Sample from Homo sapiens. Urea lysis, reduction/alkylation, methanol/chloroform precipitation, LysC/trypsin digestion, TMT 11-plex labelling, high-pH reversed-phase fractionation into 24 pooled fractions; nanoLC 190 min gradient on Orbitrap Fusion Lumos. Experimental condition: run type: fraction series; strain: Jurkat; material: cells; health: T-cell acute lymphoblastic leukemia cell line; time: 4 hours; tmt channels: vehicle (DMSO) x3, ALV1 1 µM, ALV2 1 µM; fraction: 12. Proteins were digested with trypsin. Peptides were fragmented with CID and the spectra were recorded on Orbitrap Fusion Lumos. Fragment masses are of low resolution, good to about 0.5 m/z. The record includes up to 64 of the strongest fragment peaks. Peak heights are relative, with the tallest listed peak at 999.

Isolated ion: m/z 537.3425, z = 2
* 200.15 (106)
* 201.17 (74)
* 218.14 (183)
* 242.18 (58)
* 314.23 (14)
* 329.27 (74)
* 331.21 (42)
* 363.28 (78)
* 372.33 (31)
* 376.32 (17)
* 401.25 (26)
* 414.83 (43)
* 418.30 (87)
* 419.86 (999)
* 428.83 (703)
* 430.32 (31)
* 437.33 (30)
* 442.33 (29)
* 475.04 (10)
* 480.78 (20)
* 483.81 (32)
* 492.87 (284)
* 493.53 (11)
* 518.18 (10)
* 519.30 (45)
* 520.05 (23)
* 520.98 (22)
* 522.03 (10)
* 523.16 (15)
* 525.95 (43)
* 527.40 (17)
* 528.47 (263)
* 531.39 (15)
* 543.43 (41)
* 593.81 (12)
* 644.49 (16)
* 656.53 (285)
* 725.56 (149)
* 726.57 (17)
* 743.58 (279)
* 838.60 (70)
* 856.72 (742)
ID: (tmt)-TVLLSIQA
Estimated probability: 0.65
Other contenders: (tmt)-VTLLSIQA, 0.25; (tmt)-TVLLSLQA, 0.10
Observed mass: 1072.670 Da
Interpreted peaks (first sequence):
200.15: y2-H2O
218.14: y2
401.25: y4-NH3
418.30: y4
430.32: b2
528.47: prec-H2O++
543.43: b3
656.53: b4
725.56: b5-H2O or y7-H2O
743.58: b5 or y7
838.60: b6-H2O
856.72: b6